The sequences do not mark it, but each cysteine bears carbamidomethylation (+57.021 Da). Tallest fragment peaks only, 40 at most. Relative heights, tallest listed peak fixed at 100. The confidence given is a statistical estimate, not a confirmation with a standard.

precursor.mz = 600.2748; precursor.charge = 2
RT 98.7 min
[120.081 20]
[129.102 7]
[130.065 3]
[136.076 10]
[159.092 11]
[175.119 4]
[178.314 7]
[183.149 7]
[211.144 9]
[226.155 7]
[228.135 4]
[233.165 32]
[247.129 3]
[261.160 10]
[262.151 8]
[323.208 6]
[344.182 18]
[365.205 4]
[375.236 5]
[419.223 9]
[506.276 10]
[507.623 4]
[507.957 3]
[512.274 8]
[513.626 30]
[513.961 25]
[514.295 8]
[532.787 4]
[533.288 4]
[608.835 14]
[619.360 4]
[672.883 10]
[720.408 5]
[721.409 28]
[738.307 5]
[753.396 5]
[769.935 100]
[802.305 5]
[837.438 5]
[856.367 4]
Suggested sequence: INFACSYPLD 55%
Peak labels: 120.081 = imm. F, 344.182 = y3, 136.076 = imm. Y, 856.367 = b7, 228.135 = b2, 247.129 = y2

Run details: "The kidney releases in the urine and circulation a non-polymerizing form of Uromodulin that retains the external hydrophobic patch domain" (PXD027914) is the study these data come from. The sample comes from Homo sapiens. Experimental condition: method: Orbitrap Fusion Lumos, trypsin digest, EThcD. Peptides were produced with trypsin as the protease. The method of fragmentation was HCD.